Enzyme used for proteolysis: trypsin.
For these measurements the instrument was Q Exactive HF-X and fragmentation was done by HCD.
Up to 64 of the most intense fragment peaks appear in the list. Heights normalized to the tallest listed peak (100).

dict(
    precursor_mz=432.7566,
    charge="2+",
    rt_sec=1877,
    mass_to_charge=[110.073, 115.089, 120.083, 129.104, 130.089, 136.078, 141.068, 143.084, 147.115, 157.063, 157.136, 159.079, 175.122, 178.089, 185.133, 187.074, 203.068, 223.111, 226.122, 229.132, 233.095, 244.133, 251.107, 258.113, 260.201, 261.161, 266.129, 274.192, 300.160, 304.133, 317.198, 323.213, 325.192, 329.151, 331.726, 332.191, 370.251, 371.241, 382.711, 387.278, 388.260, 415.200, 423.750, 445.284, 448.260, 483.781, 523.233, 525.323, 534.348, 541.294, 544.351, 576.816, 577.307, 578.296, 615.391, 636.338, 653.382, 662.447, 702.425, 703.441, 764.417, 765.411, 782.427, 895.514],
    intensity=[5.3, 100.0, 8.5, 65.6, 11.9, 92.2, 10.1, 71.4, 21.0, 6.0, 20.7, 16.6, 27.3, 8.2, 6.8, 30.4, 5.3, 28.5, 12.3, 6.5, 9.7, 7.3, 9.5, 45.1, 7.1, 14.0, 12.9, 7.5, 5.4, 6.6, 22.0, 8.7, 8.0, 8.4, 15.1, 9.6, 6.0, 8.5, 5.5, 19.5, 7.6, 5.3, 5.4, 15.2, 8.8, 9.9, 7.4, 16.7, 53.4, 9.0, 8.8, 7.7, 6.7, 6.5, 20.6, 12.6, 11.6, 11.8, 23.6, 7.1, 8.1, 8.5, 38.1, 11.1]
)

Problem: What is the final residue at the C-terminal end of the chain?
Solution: The residue is arginine (R).

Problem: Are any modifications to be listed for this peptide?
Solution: Negative.

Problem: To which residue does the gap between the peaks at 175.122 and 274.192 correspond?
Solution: The match is valine (V): gap 99.070, residue mass 99.068.

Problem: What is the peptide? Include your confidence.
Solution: SDKFIVR [99%]

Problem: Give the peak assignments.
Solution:
175.122 → y1
274.192 → y2
387.278 → y3
534.348 → y4
662.447 → y5
331.726 → y5(2+)
203.068 → b2
370.251 → y3-NH3
323.213 → y5-NH3(2+)
423.750 → parent-H2O(2+)
120.083 → immonium F

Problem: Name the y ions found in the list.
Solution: y1, y2, y3, y4 and y5.

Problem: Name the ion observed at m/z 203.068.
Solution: It is b2 at m/z 203.068: the first 2 residues (SD), charge 1+.